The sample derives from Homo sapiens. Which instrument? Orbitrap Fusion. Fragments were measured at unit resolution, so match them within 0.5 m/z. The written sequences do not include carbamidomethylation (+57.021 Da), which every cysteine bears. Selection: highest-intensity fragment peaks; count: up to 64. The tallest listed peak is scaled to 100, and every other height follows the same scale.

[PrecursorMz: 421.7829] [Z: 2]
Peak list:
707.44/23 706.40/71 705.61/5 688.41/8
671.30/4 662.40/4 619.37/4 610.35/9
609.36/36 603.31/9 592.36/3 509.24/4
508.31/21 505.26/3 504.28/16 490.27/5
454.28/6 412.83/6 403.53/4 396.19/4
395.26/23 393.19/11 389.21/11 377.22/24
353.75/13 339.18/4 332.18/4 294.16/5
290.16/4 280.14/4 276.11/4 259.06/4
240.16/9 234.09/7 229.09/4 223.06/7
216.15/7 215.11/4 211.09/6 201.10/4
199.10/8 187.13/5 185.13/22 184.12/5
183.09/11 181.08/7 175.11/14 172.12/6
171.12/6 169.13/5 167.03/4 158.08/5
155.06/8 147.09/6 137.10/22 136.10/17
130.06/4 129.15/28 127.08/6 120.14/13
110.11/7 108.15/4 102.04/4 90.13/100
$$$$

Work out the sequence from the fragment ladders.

Precursor m/z 421.7829, charge 2+, neutral mass 841.551 Da.

Here is the y series, read from the C-terminus and starting from water plus a proton (19.018):
y? 185.13: +166.11 = a stretch of undetermined residues
y? 395.26: +210.13 = possibly L/I + P (order not shown)
y? 508.31: +113.05 = L/I
y? 609.36: +101.05 = T
y? 706.40: +97.04 = P
The last y ion falls 136.16 short of MH+, which corresponds to a stretch of undetermined residues

Together the steps give (136.16 Da)PTL(210.13 Da)(166.11 Da), with each open stretch written as its mass. L stands for leucine or isoleucine, which have the same mass.

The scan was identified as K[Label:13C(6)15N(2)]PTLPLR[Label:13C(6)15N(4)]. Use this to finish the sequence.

136.16 = K[Label:13C(6)15N(2)] (calculated 136.109)
210.13 = PL (calculated 210.137)
166.11 = R[Label:13C(6)15N(4)] (calculated 166.109)
Its calculated mass is 841.550 Da, and the precursor gives 841.551.

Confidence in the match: near certain, 99%
Fragment ions: 185.13 is y1; 395.26 is y3; 508.31 is y4; 609.36 is y5; 706.40 is y6; 353.75 is y6²⁺; 234.09 is b2; 280.14 is y2-H2O; 377.22 is y3-H2O; 490.27 is y4-H2O; 592.36 is y5-NH3; 688.41 is y6-H2O; 216.15 is b2-H2O; 396.19 is y3 iso1; 509.24 is y4 iso1; 610.35 is y5 iso1; 707.44 is y6 iso1